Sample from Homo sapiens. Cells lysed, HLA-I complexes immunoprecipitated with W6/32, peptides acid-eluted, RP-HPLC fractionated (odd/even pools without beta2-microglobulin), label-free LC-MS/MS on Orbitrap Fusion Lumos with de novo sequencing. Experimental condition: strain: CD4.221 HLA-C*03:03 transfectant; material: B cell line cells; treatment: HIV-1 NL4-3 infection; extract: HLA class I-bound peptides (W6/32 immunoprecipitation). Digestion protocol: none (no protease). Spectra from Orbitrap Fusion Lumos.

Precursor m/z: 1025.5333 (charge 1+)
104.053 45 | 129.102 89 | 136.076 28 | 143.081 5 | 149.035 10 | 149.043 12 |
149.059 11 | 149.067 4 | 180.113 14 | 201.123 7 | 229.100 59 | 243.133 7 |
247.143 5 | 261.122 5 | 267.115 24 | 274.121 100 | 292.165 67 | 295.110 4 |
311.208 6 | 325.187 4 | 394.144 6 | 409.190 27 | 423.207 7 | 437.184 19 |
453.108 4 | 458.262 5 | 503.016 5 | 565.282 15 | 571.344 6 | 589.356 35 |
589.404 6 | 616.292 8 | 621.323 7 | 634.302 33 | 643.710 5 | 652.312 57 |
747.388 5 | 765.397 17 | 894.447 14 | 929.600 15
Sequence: AAMYKSLEL
ID confidence: very strong
Modified residues: none | Calculated monoisotopic mass: 1024.5263 Da | Precursor mass error: -0.3 ppm | Intensity explained: 66% | Cleavages seen: 7 of 8 | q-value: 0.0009 | From protein: Cytoplasmic FMR1-interacting protein 1 (CYFIP1, Q7L576) | Species: Homo sapiens | Neutral mass: 1024.526 Da
Peaks accounted for:
y5 589.356
b2 143.081
b3 274.121
b4 437.184
b5 565.282
b6 652.312
b7 765.397
b8 894.447
y2-H2O 243.133
y5-H2O 571.344
b6-H2O 634.302
b7-H2O 747.388
a4 409.190
SL internal 201.123
MY-CO internal 267.115
YK internal 292.165
MY internal 295.110
MYK internal 423.207
KSLE internal 458.262
imm. M 104.053
imm. Y 136.076